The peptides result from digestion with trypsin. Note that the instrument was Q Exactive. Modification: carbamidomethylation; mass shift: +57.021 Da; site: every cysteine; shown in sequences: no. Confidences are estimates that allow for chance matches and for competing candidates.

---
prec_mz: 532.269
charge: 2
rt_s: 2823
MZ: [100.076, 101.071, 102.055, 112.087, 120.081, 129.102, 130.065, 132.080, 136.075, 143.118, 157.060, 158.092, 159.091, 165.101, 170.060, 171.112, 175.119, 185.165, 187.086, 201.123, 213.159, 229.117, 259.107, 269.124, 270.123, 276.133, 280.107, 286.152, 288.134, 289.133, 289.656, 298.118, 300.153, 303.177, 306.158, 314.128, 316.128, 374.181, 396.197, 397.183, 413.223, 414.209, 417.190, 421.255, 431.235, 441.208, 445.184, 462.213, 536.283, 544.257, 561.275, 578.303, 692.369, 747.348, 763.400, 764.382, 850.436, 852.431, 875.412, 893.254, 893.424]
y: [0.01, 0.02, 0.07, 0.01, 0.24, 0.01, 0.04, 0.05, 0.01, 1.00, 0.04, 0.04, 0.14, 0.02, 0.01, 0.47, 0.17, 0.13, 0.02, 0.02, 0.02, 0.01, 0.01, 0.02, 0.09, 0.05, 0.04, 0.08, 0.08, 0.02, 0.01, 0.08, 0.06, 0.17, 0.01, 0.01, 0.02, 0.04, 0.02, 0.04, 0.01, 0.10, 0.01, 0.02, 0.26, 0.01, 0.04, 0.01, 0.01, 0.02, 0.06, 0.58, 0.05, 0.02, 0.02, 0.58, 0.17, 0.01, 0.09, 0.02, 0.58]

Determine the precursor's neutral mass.
1062.523 Da. Working: subtract the proton mass 1.00728 from the m/z, then multiply by 2.

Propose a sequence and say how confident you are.
1. AVEWFQQR (firm)

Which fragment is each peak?
immonium Q 101.071, immonium E 102.055, immonium R-17 112.087, immonium F 120.081, a2 143.118, y1-17 158.092, immonium W 159.091, b2 171.112, y1 175.119, int. VE-28 201.123, int. VE 229.117, int. FQ 276.133, y2-17 286.152, int. EW-28 288.134, y4^2+ 289.656, int. EW-18 298.118, b3 300.153, y2 303.177, int. EW 316.128, y5-17^2+ 374.181, y3-18 413.223, y3-17 414.209, y3 431.235, int. WFQ 462.213, y4-17 561.275, y4 578.303, y5-17 747.348, y5 764.382, y6-18 875.412, y6 893.424

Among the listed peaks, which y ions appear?
y1, y2, y3, y4, y5 and y6.

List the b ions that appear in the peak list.
b2 and b3.